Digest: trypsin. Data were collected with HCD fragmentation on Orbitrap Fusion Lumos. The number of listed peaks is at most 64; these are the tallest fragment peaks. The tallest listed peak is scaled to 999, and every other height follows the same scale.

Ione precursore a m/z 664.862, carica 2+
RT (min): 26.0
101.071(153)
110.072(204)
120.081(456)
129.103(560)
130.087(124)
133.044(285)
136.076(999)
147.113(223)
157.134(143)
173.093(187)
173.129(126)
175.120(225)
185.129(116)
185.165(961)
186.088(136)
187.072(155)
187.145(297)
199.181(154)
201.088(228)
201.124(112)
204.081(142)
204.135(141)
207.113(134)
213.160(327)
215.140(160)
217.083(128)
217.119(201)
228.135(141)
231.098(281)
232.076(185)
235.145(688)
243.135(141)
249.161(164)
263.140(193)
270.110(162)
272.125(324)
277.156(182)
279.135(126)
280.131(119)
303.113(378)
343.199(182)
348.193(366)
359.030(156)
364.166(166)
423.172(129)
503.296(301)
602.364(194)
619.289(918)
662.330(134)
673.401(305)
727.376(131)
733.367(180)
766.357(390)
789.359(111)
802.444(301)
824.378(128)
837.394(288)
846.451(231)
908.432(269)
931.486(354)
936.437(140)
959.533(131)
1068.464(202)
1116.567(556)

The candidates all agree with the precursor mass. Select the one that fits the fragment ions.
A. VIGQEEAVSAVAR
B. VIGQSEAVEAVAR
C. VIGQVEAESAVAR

VIGQEEAVSAVAR, labeled A. Count the b and y ions that match: 8 for A, 4 for B and 5 for C.

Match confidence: high
Ion assignments: 185.165 [a2] | 1116.567 [y11] | 931.486 [y9] | 213.160 [b2] | 673.401 [y7] | 503.296 [y5] | 802.444 [y8] | 175.120 [y1] | 602.364 [y6] | 101.071 [Q immonium]
Probable second peptide in the scan: VGDVILAGTHYGK, 2+, precursor 665.36. Ions: 147.113 [y1] | 204.135 [y2] | 272.125 [b3] | 662.330 [y6] | 733.367 [y7] | 846.451 [y8] | 959.533 [y9]